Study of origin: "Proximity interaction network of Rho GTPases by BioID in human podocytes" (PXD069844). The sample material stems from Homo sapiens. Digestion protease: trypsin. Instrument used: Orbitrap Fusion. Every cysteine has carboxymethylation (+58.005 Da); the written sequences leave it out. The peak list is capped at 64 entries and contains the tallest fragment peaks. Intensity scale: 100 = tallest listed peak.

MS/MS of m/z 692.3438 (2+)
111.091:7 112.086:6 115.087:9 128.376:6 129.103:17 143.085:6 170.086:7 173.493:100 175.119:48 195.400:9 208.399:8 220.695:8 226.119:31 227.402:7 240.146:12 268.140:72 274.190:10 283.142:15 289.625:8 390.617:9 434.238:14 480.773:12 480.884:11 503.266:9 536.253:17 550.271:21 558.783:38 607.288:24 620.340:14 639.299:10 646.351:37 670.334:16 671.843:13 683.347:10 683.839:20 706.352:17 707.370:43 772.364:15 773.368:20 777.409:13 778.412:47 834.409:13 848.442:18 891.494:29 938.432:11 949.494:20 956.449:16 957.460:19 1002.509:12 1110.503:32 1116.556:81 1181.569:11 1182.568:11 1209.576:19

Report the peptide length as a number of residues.
Length: 12 residues.

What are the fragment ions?
112.086 immonium R-NH3; 175.119 y1; 240.146 a2; 268.140 b2; 274.190 y2; 283.142 internal-PGQ; 536.253 y4; 550.271 b5; 558.783 y10++; 607.288 y5; 683.347 precursor-H2O++; 683.839 precursor-NH3++; 706.352 y6; 777.409 b7; 834.409 y7; 848.442 b8; 949.494 b9; 1110.503 b10; 1116.556 y10; 1209.576 b11

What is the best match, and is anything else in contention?
(-17.03)-QRPGQQVATCVR
Assignment confidence: confident
Probably co-isolated: KANNSQEPSPQLASSVASTR, charge 3, m/z 691.35; its peaks: 434.238 y4; 620.340 y6; 707.370 y7; 772.364 b7; 778.412 y8; 891.494 y9; 956.449 b9